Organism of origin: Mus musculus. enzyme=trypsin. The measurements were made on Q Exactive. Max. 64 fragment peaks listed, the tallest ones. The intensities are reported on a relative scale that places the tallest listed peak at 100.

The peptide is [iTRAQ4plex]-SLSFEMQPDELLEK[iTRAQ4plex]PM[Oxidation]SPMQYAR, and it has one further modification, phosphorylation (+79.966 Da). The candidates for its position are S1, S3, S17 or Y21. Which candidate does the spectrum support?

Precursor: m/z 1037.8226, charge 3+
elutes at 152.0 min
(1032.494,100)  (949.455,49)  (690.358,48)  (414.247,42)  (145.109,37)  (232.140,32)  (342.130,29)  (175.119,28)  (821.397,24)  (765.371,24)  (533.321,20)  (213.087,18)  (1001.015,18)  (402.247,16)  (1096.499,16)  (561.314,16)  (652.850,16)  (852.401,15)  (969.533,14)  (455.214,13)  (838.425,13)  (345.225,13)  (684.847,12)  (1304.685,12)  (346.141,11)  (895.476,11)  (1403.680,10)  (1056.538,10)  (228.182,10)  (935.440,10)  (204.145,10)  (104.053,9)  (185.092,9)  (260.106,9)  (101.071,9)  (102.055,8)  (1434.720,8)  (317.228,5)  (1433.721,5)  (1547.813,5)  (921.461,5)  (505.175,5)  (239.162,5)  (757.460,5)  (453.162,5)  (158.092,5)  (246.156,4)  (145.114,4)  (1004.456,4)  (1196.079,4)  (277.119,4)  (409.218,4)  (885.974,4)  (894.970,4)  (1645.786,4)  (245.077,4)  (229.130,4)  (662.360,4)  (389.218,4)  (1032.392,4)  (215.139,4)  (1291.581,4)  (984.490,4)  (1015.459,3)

Take b1 at 232.140 and b2 at 345.225: this evidence fits S3 and not S1. The assignment to S3 agrees with y10++ at 684.847, y7 at 852.401 and y9 at 1096.499, while the assignment to S17 does not. On the basis of y6 at 765.371, y7 at 852.401 and y9 at 1096.499, the site that fits is S3, not Y21. The residue carrying it is S3: [iTRAQ4plex]-SLS[Phospho]FEMQPDELLEK[iTRAQ4plex]PM[Oxidation]SPMQYAR.

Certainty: firm, 99%
Peak labels: 175.12 = y1; 246.16 = y2; 409.22 = y3; 765.37 = y6; 852.40 = y7; 1096.50 = y9; 684.85 = y10++; 984.49 = y15++; 232.14 = b1; 345.23 = b2; 158.09 = y1-NH3; 229.13 = y2-NH3; 935.44 = y8-CH4SO; 1032.49 = y9-CH4SO; 1304.69 = y10-CH4SO; 652.85 = y10-CH4SO++; 414.25 = b3-H3PO4; 561.31 = b4-H3PO4; 690.36 = b5-H3PO4; 821.40 = b6-H3PO4; 949.46 = b7-H3PO4; 1403.68 = b11-H3PO4; 1645.79 = b13-H3PO4; 204.15 = a1; 317.23 = a2; 185.09 = internal SP; 213.09 = internal PD; 245.08 = internal DE; 260.11 = internal MQ; 277.12 = internal FE; 342.13 = internal PDE; 402.25 = internal EK[iTRAQ4plex]; 455.21 = internal PDEL; 101.07 = Imm-Q; 102.06 = Imm-E; 104.05 = Imm-M; 145.11 = cleaved tag